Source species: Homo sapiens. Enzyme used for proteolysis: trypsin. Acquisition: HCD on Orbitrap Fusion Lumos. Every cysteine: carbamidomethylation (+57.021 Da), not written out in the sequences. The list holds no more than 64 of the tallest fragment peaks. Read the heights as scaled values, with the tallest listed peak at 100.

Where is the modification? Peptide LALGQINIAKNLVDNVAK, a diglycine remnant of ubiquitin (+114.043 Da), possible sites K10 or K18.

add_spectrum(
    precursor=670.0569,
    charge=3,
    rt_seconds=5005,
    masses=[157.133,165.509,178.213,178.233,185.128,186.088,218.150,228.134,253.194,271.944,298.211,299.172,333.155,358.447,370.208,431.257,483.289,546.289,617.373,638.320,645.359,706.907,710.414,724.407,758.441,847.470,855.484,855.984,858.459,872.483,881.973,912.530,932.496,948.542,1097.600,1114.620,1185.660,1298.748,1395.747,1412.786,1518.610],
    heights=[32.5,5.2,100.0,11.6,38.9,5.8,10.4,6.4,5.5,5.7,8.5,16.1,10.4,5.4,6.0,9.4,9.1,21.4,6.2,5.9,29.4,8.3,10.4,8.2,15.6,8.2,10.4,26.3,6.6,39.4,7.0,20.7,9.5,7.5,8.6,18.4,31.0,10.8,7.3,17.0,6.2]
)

The fragment evidence, y5 at 546.289, y6 at 645.359 and y7 at 758.441, agrees with K10 but not with K18. K10 is the site: LALGQINIAK(gg)NLVDNVAK.

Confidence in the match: very high
Ion assignments: y8 at 872.483; b2 at 185.128; a2 at 157.133; y10 at 1185.660; y6 at 645.359; y15^2+ at 855.984; y5 at 546.289; y16^2+ at 912.530; y9 at 1114.620; y12 at 1412.786; internal LGQ at 299.172; y7 at 758.441; y11 at 1298.748; y2 at 218.150; b7 at 710.414; y4 at 431.257; b5 at 483.289; y9-NH3 at 1097.600; b3 at 298.211; y12^2+ at 706.907; y15-NH3^2+ at 847.470; y12-NH3 at 1395.747; internal IN at 228.134; internal ALGQ at 370.208; internal GQ at 186.088